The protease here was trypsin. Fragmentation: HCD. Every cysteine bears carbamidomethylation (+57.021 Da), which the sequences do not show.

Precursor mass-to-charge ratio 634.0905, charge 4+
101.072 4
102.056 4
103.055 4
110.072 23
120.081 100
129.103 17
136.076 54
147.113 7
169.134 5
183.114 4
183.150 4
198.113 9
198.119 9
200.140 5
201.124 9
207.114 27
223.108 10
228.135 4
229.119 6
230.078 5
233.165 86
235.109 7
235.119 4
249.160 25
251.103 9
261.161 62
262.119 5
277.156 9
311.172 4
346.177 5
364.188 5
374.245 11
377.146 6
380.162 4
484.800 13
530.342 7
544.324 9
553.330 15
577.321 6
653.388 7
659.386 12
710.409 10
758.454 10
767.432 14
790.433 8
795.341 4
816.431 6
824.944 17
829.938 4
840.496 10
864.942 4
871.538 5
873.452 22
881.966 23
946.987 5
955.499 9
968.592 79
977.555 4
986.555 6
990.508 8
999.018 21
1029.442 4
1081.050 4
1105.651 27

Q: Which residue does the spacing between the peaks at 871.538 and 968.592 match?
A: For a gap of 97.054, the match is proline (P), with residue mass 97.053.

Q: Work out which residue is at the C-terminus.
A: Lysine, symbol K.

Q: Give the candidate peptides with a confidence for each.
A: LFLYSFNDNNSIHPLVEVQRK (99%)

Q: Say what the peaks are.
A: {"101.072": "imm(Q)", "102.056": "imm(E)", "110.072": "imm(H)", "120.081": "imm(F)", "129.103": "y1-H2O", "136.076": "imm(Y)", "147.113": "y1", "183.114": "internal SI-H2O", "200.140": "internal VQ-CO", "201.124": "internal SI", "207.114": "internal SF-CO", "223.108": "internal YS-CO", "228.135": "internal VQ", "229.119": "internal VE", "230.078": "internal ND", "233.165": "a2", "235.109": "internal SF", "235.119": "internal HP", "249.160": "internal LY-CO", "251.103": "internal YS", "261.161": "b2", "262.119": "internal FN", "277.156": "internal LY", "346.177": "internal LYS-H2O", "364.188": "internal LYS", "374.245": "b3", "377.146": "internal FND", "484.800": "y8(2+)", "530.342": "y4", "544.324": "y9-H2O(2+)", "553.330": "y9(2+)", "653.388": "y11(2+)", "659.386": "y5", "710.409": "y12(2+)", "758.454": "y6", "767.432": "y13(2+)", "816.431": "y14-NH3(2+)", "824.944": "y14(2+)", "871.538": "y7", "873.452": "y15-NH3(2+)", "881.966": "y15(2+)", "946.987": "y16-NH3(2+)", "955.499": "y16(2+)", "968.592": "y8", "990.508": "y17-NH3(2+)", "999.018": "y17(2+)", "1105.651": "y9"}